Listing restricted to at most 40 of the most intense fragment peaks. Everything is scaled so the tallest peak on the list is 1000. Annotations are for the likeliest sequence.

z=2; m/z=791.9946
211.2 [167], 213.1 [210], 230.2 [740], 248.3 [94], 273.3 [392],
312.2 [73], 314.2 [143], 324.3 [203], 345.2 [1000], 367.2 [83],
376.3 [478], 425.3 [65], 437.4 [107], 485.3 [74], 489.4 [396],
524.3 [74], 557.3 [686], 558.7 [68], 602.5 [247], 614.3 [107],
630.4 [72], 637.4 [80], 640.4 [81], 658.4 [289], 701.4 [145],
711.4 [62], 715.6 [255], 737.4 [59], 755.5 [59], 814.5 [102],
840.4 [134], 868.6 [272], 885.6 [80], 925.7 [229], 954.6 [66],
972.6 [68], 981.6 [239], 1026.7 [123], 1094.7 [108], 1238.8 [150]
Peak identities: 345.2 is b(1)+; 376.3 is y(1)+; 425.3 is b(2)-NH3+; 489.4 is y(2)+; 557.3 is b(3)+; 602.5 is y(3)+; 630.4 is a(4)+; 640.4 is b(4)-H2O+; 658.4 is b(4)+; 715.6 is y(4)+; 737.4 is b(5)-H2O+; 755.5 is b(5)+; 868.6 is b(6)+; 925.7 is y(6)+; 981.6 is b(7)+; 1026.7 is y(7)+; 1094.7 is b(8)+; 1238.8 is y(9)+
Likeliest peptide: (+229.16)-DPDTPILIIK(+229.16)
P(correct): 99%
Elemental formula: C68[13C]8H129N13[15N]2O20
Calculated mass: 1581.9747 Da
Bond coverage: 8 of 9
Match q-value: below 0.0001
Protein: Advillin (Avil, O88398)
Observed mass: 1581.975 Da
Stretches of unproven order: P2-D3

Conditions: Origin (species): Mus musculus. The peptides result from digestion with trypsin. The spectra were recorded on Orbitrap Eclipse. Fragment m/z values are accurate only to about 0.5.